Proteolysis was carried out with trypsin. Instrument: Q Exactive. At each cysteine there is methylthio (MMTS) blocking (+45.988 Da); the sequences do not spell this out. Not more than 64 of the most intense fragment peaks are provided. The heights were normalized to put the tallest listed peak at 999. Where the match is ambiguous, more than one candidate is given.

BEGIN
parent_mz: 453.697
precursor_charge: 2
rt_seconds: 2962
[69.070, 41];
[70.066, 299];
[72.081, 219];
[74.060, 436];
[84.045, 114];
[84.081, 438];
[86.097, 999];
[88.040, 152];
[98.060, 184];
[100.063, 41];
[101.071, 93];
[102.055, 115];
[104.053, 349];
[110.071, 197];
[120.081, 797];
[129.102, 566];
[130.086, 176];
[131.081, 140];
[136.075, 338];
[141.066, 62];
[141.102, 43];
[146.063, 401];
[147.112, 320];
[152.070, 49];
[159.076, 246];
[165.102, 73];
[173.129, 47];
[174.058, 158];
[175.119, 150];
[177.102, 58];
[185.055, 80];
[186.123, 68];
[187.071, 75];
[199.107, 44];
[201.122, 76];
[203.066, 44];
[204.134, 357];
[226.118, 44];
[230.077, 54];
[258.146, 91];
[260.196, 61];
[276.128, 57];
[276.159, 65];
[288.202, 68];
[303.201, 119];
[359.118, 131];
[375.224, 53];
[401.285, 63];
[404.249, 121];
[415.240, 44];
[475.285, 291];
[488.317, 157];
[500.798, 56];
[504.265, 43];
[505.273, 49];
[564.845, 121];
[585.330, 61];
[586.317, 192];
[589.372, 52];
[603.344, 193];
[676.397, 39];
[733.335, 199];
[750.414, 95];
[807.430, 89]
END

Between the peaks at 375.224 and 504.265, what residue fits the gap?
Observed difference: 129.041. Matching residue: glutamate (E). Residue mass: 129.043.

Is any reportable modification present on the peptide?
Yes, it carries acetylation on the N-terminus.

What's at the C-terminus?
Residue: lysine (K).

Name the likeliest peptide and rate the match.
(+42.01)-MDNEVEK (prob. 99%)

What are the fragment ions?
  147.112 y1
  375.224 y3
  504.265 y4
  733.335 y6
  174.058 b1
  129.102 y1-H2O
  130.086 y1-NH3
  258.146 y2-H2O
  146.063 a1
  72.081 imm V
  84.045 imm E-H2O
  84.081 imm K-NH3
  88.040 imm D
  102.055 imm E
  104.053 imm M

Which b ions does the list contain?
b1.